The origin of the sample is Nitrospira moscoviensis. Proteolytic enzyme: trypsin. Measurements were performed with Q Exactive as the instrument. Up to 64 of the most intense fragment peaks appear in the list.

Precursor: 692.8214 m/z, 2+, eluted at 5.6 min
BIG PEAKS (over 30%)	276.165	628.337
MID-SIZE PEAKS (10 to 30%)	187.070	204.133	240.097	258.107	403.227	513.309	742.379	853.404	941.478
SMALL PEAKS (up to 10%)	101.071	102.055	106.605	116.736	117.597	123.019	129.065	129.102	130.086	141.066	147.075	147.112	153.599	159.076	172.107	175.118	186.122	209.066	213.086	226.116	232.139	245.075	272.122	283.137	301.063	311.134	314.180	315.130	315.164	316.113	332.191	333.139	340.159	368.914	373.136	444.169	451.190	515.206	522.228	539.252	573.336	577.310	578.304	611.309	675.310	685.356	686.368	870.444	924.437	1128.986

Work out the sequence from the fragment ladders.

The precursor is at m/z 692.8214, its charge is 2+, and its neutral mass is 1383.628 Da.

Here is the y series, read from the C-terminus and starting from water plus a proton (19.018):
y1 147.112: +128.094 = K
y2 204.133: +57.021 = G
y3 332.191: +128.058 = Q
y4 403.227: +71.036 = A
y6 628.337: +225.110 = a gap that fits P + Q (order open)
y7 685.356: +57.019 = G
y8 742.379: +57.023 = G
y9 870.444: +128.065 = Q
y10 941.478: +71.034 = A
What remains between the final y ion and the whole peptide (MH+)? 443.16 = a gap that this step does not resolve

Start at 1.007 (a proton) and follow the b series from the N-terminus:
b 187.070: +186.063 = a gap that fits W, or A + D, or E + G (order open)
b 316.113: +129.043 = E
b 444.169: +128.056 = Q
b 515.206: +71.037 = A

Together the steps give [186.063]EQAQGG[225.110]AQGK, with each open stretch written as its mass.

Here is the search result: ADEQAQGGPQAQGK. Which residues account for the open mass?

AD accounts for the 186.063 gap (calc. 186.064).
PQ accounts for the 225.110 gap (calc. 225.111).
Peptide mass: 1383.638 Da (calculated).

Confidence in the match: 0.99
Fragment matches: {"101.071": "immonium Q", "102.055": "immonium E", "129.102": "y1-H2O", "130.086": "y1-NH3", "147.112": "y1", "159.076": "a2", "186.122": "y2-H2O", "187.070": "b2", "204.133": "y2", "226.116": "PQ internal", "240.097": "EQ-H2O internal", "245.075": "DE internal", "258.107": "EQ internal", "283.137": "GPQ internal", "314.180": "y3-H2O", "315.164": "y3-NH3", "316.113": "b3", "332.191": "y3", "340.159": "QGGP internal", "373.136": "DEQ internal", "403.227": "y4", "444.169": "b4", "515.206": "b5", "611.309": "y6-NH3", "628.337": "y6", "685.356": "y7", "742.379": "y8", "853.404": "y9-NH3", "870.444": "y9", "941.478": "y10"}